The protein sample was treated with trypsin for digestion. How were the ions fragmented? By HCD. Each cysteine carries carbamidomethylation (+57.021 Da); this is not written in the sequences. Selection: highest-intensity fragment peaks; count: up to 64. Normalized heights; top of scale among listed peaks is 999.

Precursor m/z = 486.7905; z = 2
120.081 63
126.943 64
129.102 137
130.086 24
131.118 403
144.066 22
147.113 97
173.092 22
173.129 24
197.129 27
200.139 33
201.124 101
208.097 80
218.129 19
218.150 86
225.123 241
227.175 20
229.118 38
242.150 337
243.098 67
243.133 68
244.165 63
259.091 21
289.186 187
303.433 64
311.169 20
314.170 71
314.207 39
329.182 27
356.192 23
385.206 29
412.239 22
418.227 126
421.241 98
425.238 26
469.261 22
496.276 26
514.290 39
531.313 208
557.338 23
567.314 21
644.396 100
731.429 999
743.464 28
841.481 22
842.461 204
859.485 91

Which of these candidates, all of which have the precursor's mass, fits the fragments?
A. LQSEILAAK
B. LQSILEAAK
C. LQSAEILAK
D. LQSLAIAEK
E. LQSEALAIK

The peptide is LQSILEAAK (B). How many b and y ions match? 8 for A, 10 for B, 7 for C, 7 for D and 6 for E.

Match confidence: 0.99
Assigned peaks:
  147.113 y1
  218.150 y2
  289.186 y3
  418.227 y4
  531.313 y5
  644.396 y6
  731.429 y7
  859.485 y8
  242.150 b2
  329.182 b3
  129.102 y1-H2O
  130.086 y1-NH3
  200.139 y2-H2O
  201.124 y2-NH3
  514.290 y5-NH3
  841.481 y8-H2O
  842.461 y8-NH3
  421.241 y8-H2O 2+
  225.123 b2-NH3
  311.169 b3-H2O
  425.238 b4-NH3
  227.175 IL internal
  243.133 LE internal
  314.170 LEA internal
  314.207 SIL internal
  385.206 LEAA internal